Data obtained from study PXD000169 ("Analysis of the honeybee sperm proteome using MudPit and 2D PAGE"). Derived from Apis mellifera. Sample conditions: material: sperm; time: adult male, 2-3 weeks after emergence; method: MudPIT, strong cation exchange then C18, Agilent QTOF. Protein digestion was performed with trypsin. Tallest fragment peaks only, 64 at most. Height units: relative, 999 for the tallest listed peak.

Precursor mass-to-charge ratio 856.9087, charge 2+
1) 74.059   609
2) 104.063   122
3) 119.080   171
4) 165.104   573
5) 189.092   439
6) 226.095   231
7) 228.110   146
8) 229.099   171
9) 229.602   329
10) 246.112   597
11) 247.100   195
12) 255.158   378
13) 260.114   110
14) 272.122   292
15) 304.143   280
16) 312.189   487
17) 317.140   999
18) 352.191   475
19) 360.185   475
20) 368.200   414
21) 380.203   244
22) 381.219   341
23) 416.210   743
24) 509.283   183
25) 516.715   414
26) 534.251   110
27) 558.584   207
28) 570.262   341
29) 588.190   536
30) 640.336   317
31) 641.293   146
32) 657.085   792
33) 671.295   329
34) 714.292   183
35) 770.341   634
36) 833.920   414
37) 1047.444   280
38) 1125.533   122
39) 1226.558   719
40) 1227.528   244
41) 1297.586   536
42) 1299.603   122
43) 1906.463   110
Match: TSGAVATNEEIMQFSK
ID confidence: near certain
Mods: none
Precursor error: -3.4 ppm
Explained intensity: 36%
Protein match: Mitochondrial proton/calcium exchanger protein (551843, A0A7M7TFS3)
Location: 268-283
Protein's organism: Apis mellifera
Precursor neutral mass: 1711.803 Da
Matched peaks: {"y3 +FSK": 381.219, "y4 +Q": 509.283, "y5 +M": 640.336, "y9": 1125.533, "y10 +T": 1226.558, "y11 +A": 1297.586, "b2 +TS": 189.092, "b3 +G": 246.112, "b4 +A": 317.140, "b5 +V": 416.210, "a1": 74.059}